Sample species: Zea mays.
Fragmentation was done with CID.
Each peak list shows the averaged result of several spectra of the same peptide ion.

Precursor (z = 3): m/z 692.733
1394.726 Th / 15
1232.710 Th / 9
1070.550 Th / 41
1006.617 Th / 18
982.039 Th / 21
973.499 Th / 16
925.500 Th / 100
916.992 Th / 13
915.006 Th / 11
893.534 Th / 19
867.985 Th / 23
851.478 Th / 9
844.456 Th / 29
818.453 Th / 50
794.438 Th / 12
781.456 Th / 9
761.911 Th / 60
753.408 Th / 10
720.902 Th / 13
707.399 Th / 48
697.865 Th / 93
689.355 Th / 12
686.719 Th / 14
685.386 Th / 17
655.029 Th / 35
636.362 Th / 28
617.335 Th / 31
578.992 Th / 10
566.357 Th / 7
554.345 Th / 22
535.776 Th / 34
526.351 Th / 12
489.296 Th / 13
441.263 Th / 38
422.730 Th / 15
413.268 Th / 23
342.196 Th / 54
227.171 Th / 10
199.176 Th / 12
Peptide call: LLDVLKPNLPEHAFLQTK
Match confidence: 99%
Other possibilities: none in contention
Modified residues: none | Matched intensity: 97% | Bonds covered: 14 of 17 | Residues the ladder does not order: P7-N8, L15-Q16, T17-K18
Peak identities:
1394.726 Th / 15 "y12+"
1232.710 Th / 9 "b11+"
1070.550 Th / 41 "y9+"
1006.617 Th / 18 "b9+"
982.039 Th / 21 "y17++"
973.499 Th / 16 "y8+"
925.500 Th / 100 "y16++"
916.992 Th / 13 "y16-NH3++"
915.006 Th / 11 "b16++"
893.534 Th / 19 "b8+"
867.985 Th / 23 "y15++"
851.478 Th / 9 "?"
844.456 Th / 29 "y7+"
818.453 Th / 50 "y14++"
794.438 Th / 12 "b14++"
781.456 Th / 9 "?"
761.911 Th / 60 "y13++"
753.408 Th / 10 "y13-NH3++"
720.902 Th / 13 "b13++"
707.399 Th / 48 "y6+"
697.865 Th / 93 "y12++"
689.355 Th / 12 "y12-NH3++"
686.719 Th / 14 "precursor-H2O+++"
685.386 Th / 17 "b12++"
655.029 Th / 35 "y17+++"
636.362 Th / 28 "y5+"
617.335 Th / 31 "y16+++"
578.992 Th / 10 "y15+++"
566.357 Th / 7 "?"
554.345 Th / 22 "b5+"
535.776 Th / 34 "y9++"
526.351 Th / 12 "a5+"
489.296 Th / 13 "y4+"
441.263 Th / 38 "b4+"
422.730 Th / 15 "y7++"
413.268 Th / 23 "a4+"
342.196 Th / 54 "b3+"
227.171 Th / 10 "b2+"
199.176 Th / 12 "a2+"